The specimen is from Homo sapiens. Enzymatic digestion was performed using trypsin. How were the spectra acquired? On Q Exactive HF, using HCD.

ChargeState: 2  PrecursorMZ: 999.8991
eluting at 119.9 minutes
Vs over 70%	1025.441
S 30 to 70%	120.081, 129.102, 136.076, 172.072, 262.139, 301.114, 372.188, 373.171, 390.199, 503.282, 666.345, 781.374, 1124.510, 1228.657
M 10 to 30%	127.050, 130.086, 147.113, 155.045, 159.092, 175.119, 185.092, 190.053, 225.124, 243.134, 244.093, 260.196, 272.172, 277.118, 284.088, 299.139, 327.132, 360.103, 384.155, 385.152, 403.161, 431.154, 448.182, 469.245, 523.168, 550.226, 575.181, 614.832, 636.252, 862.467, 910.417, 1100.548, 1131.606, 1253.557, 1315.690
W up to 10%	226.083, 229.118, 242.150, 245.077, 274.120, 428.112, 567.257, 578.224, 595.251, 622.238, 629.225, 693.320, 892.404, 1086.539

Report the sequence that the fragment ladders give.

The precursor, m/z 999.8991 with charge state 2+, has neutral mass 1997.784 Da.

Starting from water plus a proton (19.018), the y series reads from the C-terminus:
y1 147.113: +128.095 = K
y2 262.139: +115.026 = D
y3 390.199: +128.060 = Q
y4 503.282: +113.083 = L/I
y5 666.345: +163.063 = Y
y6 781.374: +115.029 = D
y7 910.417: +129.043 = E
y8 1025.441: +115.024 = D
y9 1124.510: +99.069 = V
y10 1253.557: +129.047 = E
From the end of the y ladder to the whole peptide (MH+): 745.23 = a gap (residues unknown)

b ladder from the N-terminus, baseline proton = 1.007:
b2 172.072: +171.065 = possibly G + N (order not shown)
b3 301.114: +129.042 = E
b4 448.182: +147.068 = F
b5 595.251: +147.069 = F

b 595.251 plus y 1253.557 differs from the neutral mass plus two protons by 150.99 = C(+47.98)

That gives <171.065>EFFC[Trioxidation]EVDEDYLQDK; these steps do not settle the rest. Each L may be isoleucine.

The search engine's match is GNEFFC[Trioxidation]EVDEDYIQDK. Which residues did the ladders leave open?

The gap of 171.065 is GN, calculated 171.064.
Whole peptide: calculated 1997.784 Da, measured 1997.784.

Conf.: 0.90
Interpreted peaks:
147.11 → y1
262.14 → y2
390.20 → y3
503.28 → y4
666.35 → y5
781.37 → y6
910.42 → y7
1025.44 → y8
1124.51 → y9
1253.56 → y10
172.07 → b2
301.11 → b3
448.18 → b4
595.25 → b5
129.10 → y1-H2O
130.09 → y1-NH3
372.19 → y3-H2O
373.17 → y3-NH3
892.40 → y7-H2O
155.05 → b2-NH3
284.09 → b3-NH3
431.15 → b4-NH3
578.22 → b5-NH3
567.26 → a5
226.08 → int(NE-H2O)
229.12 → int(EV)
242.15 → int(IQ)
244.09 → int(NE)
245.08 → int(DE)
277.12 → int(EF)
360.10 → int(DED)
428.11 → int(FC[Trioxidation]E)
523.17 → int(DEDY)
575.18 → int(EFFC[Trioxidation])
120.08 → F immonium
136.08 → Y immonium